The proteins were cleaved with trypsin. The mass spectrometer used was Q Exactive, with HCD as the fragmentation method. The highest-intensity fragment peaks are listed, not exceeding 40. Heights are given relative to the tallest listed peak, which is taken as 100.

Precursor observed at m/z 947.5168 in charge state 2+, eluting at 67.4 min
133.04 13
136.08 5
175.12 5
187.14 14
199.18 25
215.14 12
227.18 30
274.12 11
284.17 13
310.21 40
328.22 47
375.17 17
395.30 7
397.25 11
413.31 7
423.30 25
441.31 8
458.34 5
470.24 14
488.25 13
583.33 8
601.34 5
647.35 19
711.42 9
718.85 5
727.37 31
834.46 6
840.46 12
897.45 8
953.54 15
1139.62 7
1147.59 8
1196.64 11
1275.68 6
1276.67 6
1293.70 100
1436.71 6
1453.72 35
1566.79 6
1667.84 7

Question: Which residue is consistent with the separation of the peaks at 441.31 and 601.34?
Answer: The difference is 160.03, which corresponds to cysteine (C) with carbamidomethylation, residue mass 160.03.

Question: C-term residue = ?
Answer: Lysine, K.

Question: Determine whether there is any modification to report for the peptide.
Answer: Yes. To report: carbamidomethylation on C5.

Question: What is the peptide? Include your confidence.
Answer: LITIC[Carbamidomethyl]PGWIESNILHK
ID confidence: high, 99%

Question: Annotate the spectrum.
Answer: 133.04: immonium C(cam) | 187.14: internal IT-28 | 199.18: a2 | 215.14: internal IT | 227.18: b2 | 274.12: internal IC[Carbamidomethyl] | 284.17: y2 | 310.21: b3-18 | 328.22: b3 | 375.17: internal TIC[Carbamidomethyl] | 413.31: a4 | 423.30: b4-18 | 441.31: b4 | 488.25: internal ITIC[Carbamidomethyl] | 583.33: b5-18 | 601.34: b5 | 647.35: y11(2+) | 711.42: y6 | 718.85: y12-17(2+) | 727.37: y12(2+) | 840.46: y7 | 953.54: y8 | 1139.62: y9 | 1196.64: y10 | 1275.68: y11-18 | 1276.67: y11-17 | 1293.70: y11 | 1436.71: y12-17 | 1453.72: y12 | 1667.84: y14

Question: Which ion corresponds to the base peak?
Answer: The ion y11 accounts for m/z 1293.70: the last 11 residues (PGWIESNILHK), charge 1+.

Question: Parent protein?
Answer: Alcohol dehydrogenase (PSYICH_LOCUS13009, A0A9P0GIU0), residues 180 to 195.

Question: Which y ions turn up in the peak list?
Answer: y2, y6, y7, y8, y9, y10, y11, y12 and y14.